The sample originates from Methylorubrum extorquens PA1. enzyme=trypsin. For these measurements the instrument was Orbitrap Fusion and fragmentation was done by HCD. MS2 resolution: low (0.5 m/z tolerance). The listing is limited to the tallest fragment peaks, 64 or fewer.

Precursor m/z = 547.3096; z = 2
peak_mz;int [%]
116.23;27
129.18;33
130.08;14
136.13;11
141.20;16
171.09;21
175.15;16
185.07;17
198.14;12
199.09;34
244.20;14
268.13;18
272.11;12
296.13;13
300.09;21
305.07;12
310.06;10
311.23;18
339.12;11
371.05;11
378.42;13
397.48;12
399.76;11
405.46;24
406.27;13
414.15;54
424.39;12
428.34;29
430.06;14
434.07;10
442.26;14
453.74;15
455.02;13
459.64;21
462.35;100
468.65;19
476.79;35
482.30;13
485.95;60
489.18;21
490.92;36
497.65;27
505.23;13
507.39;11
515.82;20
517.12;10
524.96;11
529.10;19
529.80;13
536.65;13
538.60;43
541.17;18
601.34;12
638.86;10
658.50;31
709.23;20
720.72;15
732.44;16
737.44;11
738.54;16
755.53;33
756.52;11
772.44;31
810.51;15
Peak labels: 175.15 is y1; 272.11 is y2; 428.34 is y3; 658.50 is y5; 755.53 is y6; 378.42 is y6²⁺; 414.15 is y7²⁺; 462.35 is y8²⁺; 490.92 is y9²⁺; 171.09 is b2; 268.13 is b3; 339.12 is b4; 311.23 is a4; 538.60 is precursor-H2O²⁺; 756.52 is y6 isotope
Putative peptide: LGPAPETRPR - confident
PTMs: none | Chemical formula: C47H80N16O14 | Mass error: +0.6 ppm | Order not fixed by the main ion series: E6-T7